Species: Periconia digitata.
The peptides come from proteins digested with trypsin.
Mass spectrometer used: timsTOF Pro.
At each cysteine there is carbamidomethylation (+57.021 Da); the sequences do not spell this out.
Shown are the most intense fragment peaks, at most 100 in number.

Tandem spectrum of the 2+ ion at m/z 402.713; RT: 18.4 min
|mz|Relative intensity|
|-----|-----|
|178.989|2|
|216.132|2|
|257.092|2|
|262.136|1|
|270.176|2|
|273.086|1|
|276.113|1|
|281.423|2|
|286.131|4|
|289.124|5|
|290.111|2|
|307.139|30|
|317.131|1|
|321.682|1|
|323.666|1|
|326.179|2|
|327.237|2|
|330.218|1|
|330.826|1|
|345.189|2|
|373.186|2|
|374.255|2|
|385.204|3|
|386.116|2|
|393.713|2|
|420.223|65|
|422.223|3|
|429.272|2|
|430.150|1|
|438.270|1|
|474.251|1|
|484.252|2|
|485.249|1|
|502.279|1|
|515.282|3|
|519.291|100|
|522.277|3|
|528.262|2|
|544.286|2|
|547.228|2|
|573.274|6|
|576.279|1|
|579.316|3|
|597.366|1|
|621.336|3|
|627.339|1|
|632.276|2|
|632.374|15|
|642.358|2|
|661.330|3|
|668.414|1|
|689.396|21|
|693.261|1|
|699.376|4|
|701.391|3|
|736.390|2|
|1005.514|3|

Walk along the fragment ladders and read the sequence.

Precursor m/z = 402.713, charge = 2+, neutral mass = 803.411 Da.

y series, read from the C-terminus, starting from water plus a proton (19.018):
y2 307.139: +288.121 = a gap (could be C(+57.02) + K, in either order)
y3 420.223: +113.084 = L/I
y4 519.291: +99.068 = V
y5 632.374: +113.083 = L/I
y6 689.396: +57.022 = G
Final y -> MH+: 115.02 = D

What the steps support is DGLVL[288.121]; they leave the rest open. Any L could be I.

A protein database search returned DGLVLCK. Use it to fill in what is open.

288.121 Da is C[+57.0215]K, whose residues add up to 288.126.
Peptide mass: 803.421 Da (calculated).

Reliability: firm, 99%
Interpreted peaks: internal-GLV = 270.18, y2-NH3+ = 290.11, y2+ = 307.14, internal-VLC = 373.19, b4+ = 385.20, parent-H2O++ = 393.71, y3+ = 420.22, y4+ = 519.29, y5+ = 632.37, y6+ = 689.40